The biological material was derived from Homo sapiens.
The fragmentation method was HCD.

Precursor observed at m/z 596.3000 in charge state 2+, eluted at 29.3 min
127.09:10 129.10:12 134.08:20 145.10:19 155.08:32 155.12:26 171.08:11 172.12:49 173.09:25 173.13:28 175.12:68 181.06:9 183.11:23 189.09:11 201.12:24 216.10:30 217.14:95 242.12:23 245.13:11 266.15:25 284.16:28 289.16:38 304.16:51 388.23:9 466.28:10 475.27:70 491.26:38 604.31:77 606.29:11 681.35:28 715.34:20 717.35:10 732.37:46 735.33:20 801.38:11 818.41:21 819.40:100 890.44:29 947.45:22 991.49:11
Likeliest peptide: LSTASQESVNR 0.90
Molecular formula: C47H82N16O20; Monoisotopic mass: 1190.5891 Da; Precursor error: -3.1 ppm; Protein match: Dynein axonemal assembly factor 8 (DNAAF8, Q8IYS4); Protein's organism: Homo sapiens; Neutral mass: 1190.585 Da; Order taken from the database: L1-S2
Labelled peaks:
- 145.10: internal TA-CO
- 155.08: internal TA-H2O
- 171.08: internal ST-H2O
- 173.09: internal TA
- 173.13: a2
- 175.12: y1
- 183.11: b2-H2O
- 189.09: internal ST
- 201.12: b2
- 216.10: internal SQ
- 284.16: b3-H2O
- 289.16: y2
- 388.23: y3
- 475.27: y4
- 604.31: y5
- 715.34: y6-NH3
- 717.35: b7
- 732.37: y6
- 801.38: y7-H2O
- 819.40: y7
- 890.44: y8
- 991.49: y9